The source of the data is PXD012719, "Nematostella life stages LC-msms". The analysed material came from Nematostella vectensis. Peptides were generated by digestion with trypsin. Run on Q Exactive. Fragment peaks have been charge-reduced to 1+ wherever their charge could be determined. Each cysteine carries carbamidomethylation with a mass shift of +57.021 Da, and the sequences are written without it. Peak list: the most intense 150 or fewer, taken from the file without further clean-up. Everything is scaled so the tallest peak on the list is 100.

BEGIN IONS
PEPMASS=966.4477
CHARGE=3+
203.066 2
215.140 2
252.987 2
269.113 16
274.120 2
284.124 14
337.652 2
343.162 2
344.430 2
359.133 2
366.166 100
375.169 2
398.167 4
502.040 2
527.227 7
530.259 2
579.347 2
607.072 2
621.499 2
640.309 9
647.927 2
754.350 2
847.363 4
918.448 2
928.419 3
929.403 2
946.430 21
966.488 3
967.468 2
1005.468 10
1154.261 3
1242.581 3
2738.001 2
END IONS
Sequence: TLCSAADQVLNSLEEFNPADWGLPSY (90%)
Modified residues: only the fixed ones | Elemental formula: C128H189N31O44S | Explained intensity: 85% | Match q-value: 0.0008 | From protein: pseudouridine 5'-phosphatase (NEMVEDRAFT_v1g191239, A7SM45) | Order not shown by the fragments: T1-L2, S4-Q8, L10-N17, P18-L23, S25-Y26
Annotated peaks:
  269.113 y2
  366.166 y3
  1005.468 y9
  215.140 b2
  375.169 b3
  847.363 b8
  946.430 b9
  928.419 b9-H2O
  929.403 b9-NH3
  1242.581 b12-H2O
  274.120 LC internal
  284.124 PAD internal
  343.162 DQV internal
  359.133 DWG internal
  398.167 NPAD internal
  527.227 PADWG internal
  640.309 PADWGL internal